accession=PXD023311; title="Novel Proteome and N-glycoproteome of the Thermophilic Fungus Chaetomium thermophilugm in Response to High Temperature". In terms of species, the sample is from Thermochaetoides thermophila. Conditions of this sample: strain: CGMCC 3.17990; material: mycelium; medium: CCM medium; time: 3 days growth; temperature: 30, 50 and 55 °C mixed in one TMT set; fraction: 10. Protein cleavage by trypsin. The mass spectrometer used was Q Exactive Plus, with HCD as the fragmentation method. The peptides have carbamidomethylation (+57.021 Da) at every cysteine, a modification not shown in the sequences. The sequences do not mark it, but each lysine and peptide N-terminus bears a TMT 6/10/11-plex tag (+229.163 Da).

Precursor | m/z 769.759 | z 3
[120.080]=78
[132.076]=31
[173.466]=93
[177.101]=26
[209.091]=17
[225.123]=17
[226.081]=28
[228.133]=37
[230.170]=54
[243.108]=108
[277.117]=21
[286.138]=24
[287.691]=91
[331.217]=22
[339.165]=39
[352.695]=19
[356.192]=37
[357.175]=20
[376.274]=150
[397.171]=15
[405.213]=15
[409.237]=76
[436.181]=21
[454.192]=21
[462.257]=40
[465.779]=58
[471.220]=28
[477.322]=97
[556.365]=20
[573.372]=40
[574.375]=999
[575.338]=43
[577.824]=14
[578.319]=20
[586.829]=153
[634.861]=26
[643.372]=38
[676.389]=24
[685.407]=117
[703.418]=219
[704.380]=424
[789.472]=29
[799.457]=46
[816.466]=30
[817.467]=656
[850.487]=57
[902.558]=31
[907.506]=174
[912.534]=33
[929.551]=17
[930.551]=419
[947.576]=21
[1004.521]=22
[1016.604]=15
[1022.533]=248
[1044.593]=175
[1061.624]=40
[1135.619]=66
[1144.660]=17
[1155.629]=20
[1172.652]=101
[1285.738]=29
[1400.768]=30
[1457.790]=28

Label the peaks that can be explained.
y1 +K at 376.274, y2 +T at 477.322, y3 +P at 574.375, y3²⁺ at 287.691, y4 +E at 703.418, y5 +F at 850.487, y6 +G at 907.506, y7 +D at 1022.533, y8 +L at 1135.619, b1 +T at 331.217, b2 +M at 462.257, b3 +L at 575.338, b4 +E at 704.380, b5 +L at 817.467, b6 +L at 930.551, b7 +N at 1044.593, b8 +Q at 1172.652, b9 +L at 1285.738, b10 +D at 1400.768, b11 +G at 1457.790, y3-H2O at 556.365, y4-H2O at 685.407, y7-H2O at 1004.521, b5-H2O at 799.457, b6-H2O at 912.534, b8-NH3 at 1155.629, a4 at 676.389, a5 at 789.472, a6 at 902.558, a7 at 1016.604, a8 at 1144.660, internal LN at 228.133, internal NQ at 243.108, internal FE at 277.117, internal LDG at 286.138, internal LNQ at 356.192, internal QLD at 357.175, internal NQLD at 471.220, Imm-F at 120.080, tag ion at 230.170

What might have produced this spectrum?
TMLELLNQLDGFEPTK
Assignment confidence: 0.99

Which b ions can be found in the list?
b1, b2, b3, b4, b5, b6, b7, b8, b9, b10 and b11.